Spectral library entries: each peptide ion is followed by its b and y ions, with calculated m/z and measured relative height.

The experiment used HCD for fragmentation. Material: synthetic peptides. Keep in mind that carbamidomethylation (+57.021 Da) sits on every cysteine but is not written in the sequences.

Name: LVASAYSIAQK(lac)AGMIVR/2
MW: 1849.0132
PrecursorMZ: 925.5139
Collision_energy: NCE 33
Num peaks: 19
175.119 28 y1
213.160 37 b2
274.187 20 y2
284.197 13 b3
371.229 8 b4
387.271 8 y3
442.266 6 b5
518.312 5 y4
575.333 24 y5
646.370 26 y6
846.487 26 y7
974.545 34 y8
1045.582 100 y9
1158.666 35 y10
1245.698 85 y11
1408.762 54 y12
1479.799 16 y13
1566.831 15 y14
1637.868 20 y15

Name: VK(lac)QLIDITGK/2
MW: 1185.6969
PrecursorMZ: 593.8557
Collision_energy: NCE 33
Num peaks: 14
147.113 14 y1
204.134 33 y2
300.192 93 b2
305.182 66 y3
418.266 38 y4
428.250 29 b3
533.293 52 y5
541.334 11 b4
544.322 27 y9(2+)
646.377 50 y6
654.419 4 b5
759.461 89 y7
887.520 100 y8
1087.636 23 y9

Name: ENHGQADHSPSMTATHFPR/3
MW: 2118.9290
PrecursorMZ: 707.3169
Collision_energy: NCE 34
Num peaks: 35
175.119 8 y1
244.093 2 b2
272.172 16 y2
278.653 5 y4(2+)
364.696 2 y6(2+)
381.152 12 b3
415.219 3 y7(2+)
419.240 14 y3
438.173 4 b4
445.181 10 b8(2+)
480.740 6 y8(2+)
488.697 8 b9(2+)
524.256 7 y9(2+)
556.299 16 y4
566.232 8 b5
572.782 22 y10(2+)
580.739 2 b11(2+)
616.298 7 y11(2+)
637.269 6 b6
646.260 3 b12(2+)
657.347 23 y5
684.828 4 y12(2+)
728.384 27 y6
732.302 2 b14(2+)
752.296 18 b7
777.860 2 y14(2+)
829.432 39 y7
870.400 18 y16(2+)
889.355 9 b8
938.929 5 y17(2+)
960.472 20 y8
976.387 7 b9
1047.504 24 y9
1144.557 100 y10
1231.589 18 y11

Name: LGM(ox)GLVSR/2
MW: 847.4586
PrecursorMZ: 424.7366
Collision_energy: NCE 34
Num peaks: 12
171.113 18 b2
175.119 45 y1
262.151 25 y2
318.148 8 b3
339.684 2 y6(2+)
361.219 38 y3
375.170 3 b4
474.303 13 y4
531.325 100 y5
587.322 24 b6
678.360 10 y6
735.382 39 y7

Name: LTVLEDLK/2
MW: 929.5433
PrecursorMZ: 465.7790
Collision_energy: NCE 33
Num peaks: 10
147.113 28 y1
215.139 44 b2
260.197 69 y2
314.207 9 b3
375.224 34 y3
504.266 40 y4
617.350 88 y5
671.361 2 b6
716.419 100 y6
817.467 67 y7